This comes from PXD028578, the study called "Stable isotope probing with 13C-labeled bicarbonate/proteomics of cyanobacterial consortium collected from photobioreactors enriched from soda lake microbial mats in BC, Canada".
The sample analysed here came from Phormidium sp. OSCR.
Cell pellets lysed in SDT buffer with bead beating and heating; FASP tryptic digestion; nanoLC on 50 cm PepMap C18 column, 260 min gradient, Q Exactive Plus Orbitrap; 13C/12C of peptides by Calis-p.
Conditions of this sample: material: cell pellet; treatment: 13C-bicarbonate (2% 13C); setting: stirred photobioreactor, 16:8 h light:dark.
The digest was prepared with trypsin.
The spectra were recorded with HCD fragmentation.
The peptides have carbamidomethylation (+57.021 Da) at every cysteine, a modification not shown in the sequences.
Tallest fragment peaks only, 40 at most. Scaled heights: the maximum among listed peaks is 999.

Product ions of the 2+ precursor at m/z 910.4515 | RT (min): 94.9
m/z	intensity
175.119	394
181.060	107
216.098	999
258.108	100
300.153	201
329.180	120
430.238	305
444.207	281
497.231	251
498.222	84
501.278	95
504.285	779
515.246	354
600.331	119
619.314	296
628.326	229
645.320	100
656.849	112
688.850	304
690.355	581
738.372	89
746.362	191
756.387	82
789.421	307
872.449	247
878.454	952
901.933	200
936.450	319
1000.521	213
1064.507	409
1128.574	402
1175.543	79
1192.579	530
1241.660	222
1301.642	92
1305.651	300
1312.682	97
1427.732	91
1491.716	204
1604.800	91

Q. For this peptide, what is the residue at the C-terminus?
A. R, that is, arginine.

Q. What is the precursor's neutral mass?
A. 1818.888 Da, calculated as (m/z − 1.00728) × 2.

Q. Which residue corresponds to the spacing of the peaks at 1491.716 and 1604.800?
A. A difference of 113.084 is observed; it matches leucine or isoleucine (L/I), residue mass 113.084.

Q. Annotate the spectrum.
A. b2 216.098, p-64(2+) 878.454, y4 504.285, y6 690.355, y10 1192.579, y9 1064.507, y10-64 1128.574, y1 175.119, b5 515.246, y8 936.450, y7 789.421, y12(2+) 688.850, y11 1305.651, y5 619.314, b4 444.207, b5-18 497.231, y8-64 872.449, b6 628.326, y11-64 1241.660, y13 1491.716, int. LDA 300.153, p-17(2+) 901.933, y13(2+) 746.362, b3 329.180, a6 600.331, y12-64(2+) 656.849, y14 1604.800, b7-18 738.372, b5-17 498.222, b7 756.387, y10-17 1175.543

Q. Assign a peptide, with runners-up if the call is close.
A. SQLDALQQM(ox)VADSNKR
How sure: very strong

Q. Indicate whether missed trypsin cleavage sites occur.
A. Missed cleavage count: 1; located after K15.

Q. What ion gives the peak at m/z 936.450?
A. The ion y8 gives the peak at m/z 936.450; it corresponds to the last 8 residues (MVADSNKR), charge 1+.

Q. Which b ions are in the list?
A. b2, b3, b4, b5, b6 and b7.

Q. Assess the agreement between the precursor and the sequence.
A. Calculated m/z 910.4520 implies an error of -0.5 ppm.